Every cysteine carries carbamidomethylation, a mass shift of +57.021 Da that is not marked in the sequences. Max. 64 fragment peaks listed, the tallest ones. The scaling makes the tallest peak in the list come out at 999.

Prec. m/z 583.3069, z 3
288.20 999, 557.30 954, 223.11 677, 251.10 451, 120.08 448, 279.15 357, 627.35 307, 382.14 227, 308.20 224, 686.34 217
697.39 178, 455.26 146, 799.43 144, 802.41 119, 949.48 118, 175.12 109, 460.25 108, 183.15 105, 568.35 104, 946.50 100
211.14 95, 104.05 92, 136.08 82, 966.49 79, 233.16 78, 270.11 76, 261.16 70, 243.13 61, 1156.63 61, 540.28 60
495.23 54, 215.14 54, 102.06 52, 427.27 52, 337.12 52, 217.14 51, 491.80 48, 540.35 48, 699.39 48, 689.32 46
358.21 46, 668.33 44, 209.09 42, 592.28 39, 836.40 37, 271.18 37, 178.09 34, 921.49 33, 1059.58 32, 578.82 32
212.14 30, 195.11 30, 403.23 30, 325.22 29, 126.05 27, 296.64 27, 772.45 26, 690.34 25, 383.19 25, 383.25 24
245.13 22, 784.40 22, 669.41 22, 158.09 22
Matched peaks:
ion	m/z
immonium E	102.06
immonium M	104.05
immonium F	120.08
immonium Y	136.08
y1-NH3	158.09
y1	175.12
LP-CO internal	183.15
PP internal	195.11
LP internal	211.14
LE-CO internal	215.14
ML-CO internal	217.14
a2	223.11
LF-CO internal	233.16
LE internal	243.13
ML internal	245.13
b2	251.10
LF internal	261.16
PGD internal	270.11
y2-NH3	271.18
y5++	279.15
y2	288.20
LPP internal	308.20
PLF internal	358.21
b3	382.14
PGDL internal	383.19
y3	403.23
PPLF internal	455.26
y4	460.25
b4	495.23
y5-NH3	540.28
y5	557.30
PPLFL internal	568.35
y10++	578.82
b5	592.28
y11++	627.35
y6-H2O	668.33
y6	686.34
b6	689.32
PPLFLE internal	697.39
b7-H2O	784.40
y7	799.43
b7	802.41
a8	921.49
y8	946.50
b8	949.48
y9	1059.58
y10	1156.63
Peptide call: SYMLPPLFLEPGDLR (99%)
Molecular formula: C82H126N18O22S; Calculated mass: 1746.9015 Da; Intensity explained: 92%; Bonds covered: 13 of 14; Protein match: Cytochrome c oxidase subunit 2 (MT-CO2, P00403); Organism: Homo sapiens; Measured neutral mass: 1746.899 Da

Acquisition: organism=Homo sapiens. Ions fragmented via HCD.